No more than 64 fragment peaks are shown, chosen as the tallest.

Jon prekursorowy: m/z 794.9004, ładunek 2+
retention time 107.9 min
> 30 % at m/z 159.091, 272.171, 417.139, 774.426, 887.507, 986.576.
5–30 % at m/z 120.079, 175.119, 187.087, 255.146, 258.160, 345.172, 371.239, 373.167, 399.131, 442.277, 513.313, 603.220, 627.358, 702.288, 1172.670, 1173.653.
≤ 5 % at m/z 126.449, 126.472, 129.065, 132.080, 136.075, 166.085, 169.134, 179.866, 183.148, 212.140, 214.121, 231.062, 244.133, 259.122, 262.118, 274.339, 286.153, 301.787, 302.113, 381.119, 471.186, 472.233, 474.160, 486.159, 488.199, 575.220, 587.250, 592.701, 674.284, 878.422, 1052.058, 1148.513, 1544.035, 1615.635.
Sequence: DDWWVIFNAAVPR, almost certain
Monoisotopic mass: 1587.7834 Da
Bonds covered: 11 of 12
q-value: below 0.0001
Taxon: Sordaria macrospora
Precursor neutral mass: 1587.786 Da
Order not shown by the fragments: none
Labelled peaks:
159.091	imm. W
887.507	y8
272.171	y2
774.426	y7
986.576	y9
417.139	b3
371.239	y3
627.358	y6
603.220	b4
702.288	b5
175.119	y1
1172.670	y10
255.146	y2-NH3
513.313	y5
120.079	imm. F
399.131	b3-H2O
442.277	y4
345.172	internal WW-CO
373.167	internal WW
258.160	internal WV-CO
286.153	internal WV
231.062	b2
302.113	internal DW
472.233	internal WWV
262.118	internal FN

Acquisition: Taxon: Sordaria macrospora. Sample details: strain: R19027 (wild type); genotype: wild type; genome: PRJNA391581; material: mycelium; time: 7 days; medium: BMM liquid medium; method: trypsin digestion, pH 8. Enzyme: trypsin.